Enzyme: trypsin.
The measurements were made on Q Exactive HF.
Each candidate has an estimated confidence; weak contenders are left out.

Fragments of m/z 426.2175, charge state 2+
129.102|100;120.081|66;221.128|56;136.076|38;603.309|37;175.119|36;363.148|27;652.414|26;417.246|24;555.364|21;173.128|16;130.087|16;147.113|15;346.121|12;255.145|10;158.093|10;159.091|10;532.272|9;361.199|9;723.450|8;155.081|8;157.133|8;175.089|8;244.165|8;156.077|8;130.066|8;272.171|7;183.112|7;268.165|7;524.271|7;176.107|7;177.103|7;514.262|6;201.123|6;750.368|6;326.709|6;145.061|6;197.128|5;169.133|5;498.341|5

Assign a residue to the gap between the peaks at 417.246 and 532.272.
Observed 115.026, residue mass 115.027, matched to aspartate (D).

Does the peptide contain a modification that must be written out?
None.

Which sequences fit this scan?
TFADLER [0.99]

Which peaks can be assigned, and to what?
120.081 -> imm F | 158.093 -> y1-NH3 | 175.119 -> y1 | 221.128 -> a2 | 417.246 -> y3 | 514.262 -> y4-H2O | 532.272 -> y4 | 603.309 -> y5

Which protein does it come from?
Linoleate 10R-lipoxygenase (ppoC, Q4WY82, Aspergillus fumigatus), residues 480 to 486 (other genes whose proteins hold it: 3).